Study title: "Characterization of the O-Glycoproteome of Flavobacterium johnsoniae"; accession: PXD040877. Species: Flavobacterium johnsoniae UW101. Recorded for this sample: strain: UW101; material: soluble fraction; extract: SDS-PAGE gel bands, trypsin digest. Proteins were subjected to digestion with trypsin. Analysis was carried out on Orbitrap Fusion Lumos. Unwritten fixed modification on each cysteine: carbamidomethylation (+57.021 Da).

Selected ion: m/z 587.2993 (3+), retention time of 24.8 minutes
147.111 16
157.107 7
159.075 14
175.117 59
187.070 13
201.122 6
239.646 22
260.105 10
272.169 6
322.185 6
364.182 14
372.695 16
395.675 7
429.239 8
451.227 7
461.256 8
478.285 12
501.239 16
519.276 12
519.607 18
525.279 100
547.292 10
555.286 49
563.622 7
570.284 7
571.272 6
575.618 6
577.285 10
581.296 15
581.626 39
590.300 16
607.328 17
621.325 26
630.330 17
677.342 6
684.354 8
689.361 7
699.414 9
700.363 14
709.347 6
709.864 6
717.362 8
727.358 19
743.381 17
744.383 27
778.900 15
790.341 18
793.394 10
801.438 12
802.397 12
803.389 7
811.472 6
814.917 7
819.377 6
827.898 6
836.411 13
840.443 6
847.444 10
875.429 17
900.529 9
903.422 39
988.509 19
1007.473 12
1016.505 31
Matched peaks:
mz,ion
157.107,y1-18
159.075,a2
175.117,y1
187.070,b2
201.122,int. SI
239.646,y3^2
364.182,y5-17^2
372.695,y5^2
395.675,b7^2
429.239,y6^2
461.256,y3-17
478.285,y3
501.239,b5
525.279,y12^3
563.622,y13^3
577.285,b10^2
581.296,parent-18^3
581.626,parent-17^3
590.300,y4-17
607.328,y4
621.325,y9-18^2
630.330,y9^2
727.358,y5-17
743.381,y11-17^2
744.383,y5
778.900,y12-17^2
790.341,b7
793.394,b13^2
836.411,y13-17^2
840.443,y6-17
875.429,a8
903.422,b8
988.509,a9
1016.505,b9
Call: ADASRW[Oxidation]SIIHEFRR - likely, 75%